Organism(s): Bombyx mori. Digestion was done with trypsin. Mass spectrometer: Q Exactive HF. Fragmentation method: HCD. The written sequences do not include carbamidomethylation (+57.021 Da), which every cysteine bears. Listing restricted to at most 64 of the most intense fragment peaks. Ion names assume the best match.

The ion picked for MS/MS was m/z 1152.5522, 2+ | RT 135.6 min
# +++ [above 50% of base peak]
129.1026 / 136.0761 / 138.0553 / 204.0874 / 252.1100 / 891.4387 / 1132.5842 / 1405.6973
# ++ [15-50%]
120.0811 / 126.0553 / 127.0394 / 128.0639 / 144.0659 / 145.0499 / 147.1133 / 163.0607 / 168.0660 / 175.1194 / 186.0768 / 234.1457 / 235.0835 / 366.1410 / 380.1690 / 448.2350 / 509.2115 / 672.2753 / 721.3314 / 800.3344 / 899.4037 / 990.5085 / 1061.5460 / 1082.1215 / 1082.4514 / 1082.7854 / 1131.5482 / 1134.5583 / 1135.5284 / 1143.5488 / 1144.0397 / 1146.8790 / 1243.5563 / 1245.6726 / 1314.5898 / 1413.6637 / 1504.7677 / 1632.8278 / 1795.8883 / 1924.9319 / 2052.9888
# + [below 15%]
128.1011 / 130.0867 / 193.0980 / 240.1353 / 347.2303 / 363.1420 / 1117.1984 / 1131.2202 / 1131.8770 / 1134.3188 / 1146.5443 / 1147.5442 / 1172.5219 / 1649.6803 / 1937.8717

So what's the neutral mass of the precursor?
2303.090 Da, the result of (m/z minus 1.00728) times 2.

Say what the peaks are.
175.1194: y1 +R, 448.2350: y3 +IC, 721.3314: y6 +TGD, 891.4387: y8 +GL, 990.5085: y9 +V, 1061.5460: y10 +A, 1132.5842: y11 +A, 1245.6726: y12 +I, 1405.6973: y13 +C, 1504.7677: y14 +V, 1632.8278: y15 +Q, 1795.8883: y16 +Y, 1924.9319: y17 +E, 2052.9888: y18 +Q, 252.1100: b2 +NH, 380.1690: b3 +Q, 509.2115: b4 +E, 672.2753: b5 +Y, 800.3344: b6 +Q, 899.4037: b7 +V, 1172.5219: b9 +CI, 1243.5563: b10 +A, 1314.5898: b11 +A, 1413.6637: b12 +V, 235.0835: b2-17, 363.1420: b3-17, 1143.5488: precursor-18^2, 1144.0397: precursor-17^2, 136.0761: immonium Y

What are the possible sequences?
NHQEYQVCIAAVGLTGDICR - almost certain, 99%